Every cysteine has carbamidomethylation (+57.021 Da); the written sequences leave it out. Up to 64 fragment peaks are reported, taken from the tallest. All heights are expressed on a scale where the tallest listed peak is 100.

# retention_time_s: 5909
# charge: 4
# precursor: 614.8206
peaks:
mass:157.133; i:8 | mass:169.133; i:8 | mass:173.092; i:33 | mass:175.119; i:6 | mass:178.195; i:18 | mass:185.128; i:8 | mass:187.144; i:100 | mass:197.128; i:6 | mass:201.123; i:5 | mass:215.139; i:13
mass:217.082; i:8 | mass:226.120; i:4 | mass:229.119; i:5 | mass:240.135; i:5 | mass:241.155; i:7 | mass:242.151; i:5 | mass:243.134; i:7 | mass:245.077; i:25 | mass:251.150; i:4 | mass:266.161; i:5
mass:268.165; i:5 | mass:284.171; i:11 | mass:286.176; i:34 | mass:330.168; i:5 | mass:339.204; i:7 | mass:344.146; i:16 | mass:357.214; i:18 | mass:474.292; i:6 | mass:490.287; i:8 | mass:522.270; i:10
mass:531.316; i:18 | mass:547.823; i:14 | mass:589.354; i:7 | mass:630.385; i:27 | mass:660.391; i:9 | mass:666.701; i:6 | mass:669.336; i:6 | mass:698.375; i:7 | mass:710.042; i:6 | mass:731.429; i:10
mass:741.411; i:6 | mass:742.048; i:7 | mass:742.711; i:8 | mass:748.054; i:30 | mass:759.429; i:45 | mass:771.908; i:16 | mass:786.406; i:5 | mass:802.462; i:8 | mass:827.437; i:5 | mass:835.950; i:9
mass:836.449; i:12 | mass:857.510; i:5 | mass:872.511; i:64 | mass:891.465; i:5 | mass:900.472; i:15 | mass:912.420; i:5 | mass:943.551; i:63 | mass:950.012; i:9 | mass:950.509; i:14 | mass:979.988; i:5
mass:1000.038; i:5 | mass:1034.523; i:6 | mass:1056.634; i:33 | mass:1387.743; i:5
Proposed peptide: TIDEVVEKGFEDDRIEALLHK (good)
Molecular formula: C108H174N28O37; Monoisotopic mass: 2455.2595 Da; Mass error: -2.5 ppm; Intensity explained: 36%; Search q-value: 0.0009; Protein: Presequence protease, mitochondrial (PITRM1, Q5JRX3)
What each peak is:
mz,ion
284.171,y2
547.823,y9²⁺
771.908,y13²⁺
835.950,y14²⁺
900.472,y15²⁺
950.012,y16²⁺
666.701,y17³⁺
748.054,y19³⁺
215.139,b2
330.168,b3
786.406,b7
266.161,y2-H2O
827.437,y14-NH3²⁺
891.465,y15-H2O²⁺
197.128,b2-H2O
187.144,a2
339.204,VEK-H2O internal
344.146,DEV internal
357.214,VEK internal
836.449,y14²⁺ iso1
950.509,y16²⁺ iso1

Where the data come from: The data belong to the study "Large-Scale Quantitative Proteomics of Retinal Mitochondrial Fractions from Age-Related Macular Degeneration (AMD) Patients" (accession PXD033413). Sample source (organism): Homo sapiens. Sample details: material: retinal pigment epithelium, organelle-enriched fraction; clinical group: early AMD (Minnesota Grading System stage 2). Proteins were cut into peptides with trypsin. Which instrument? Orbitrap Fusion Lumos.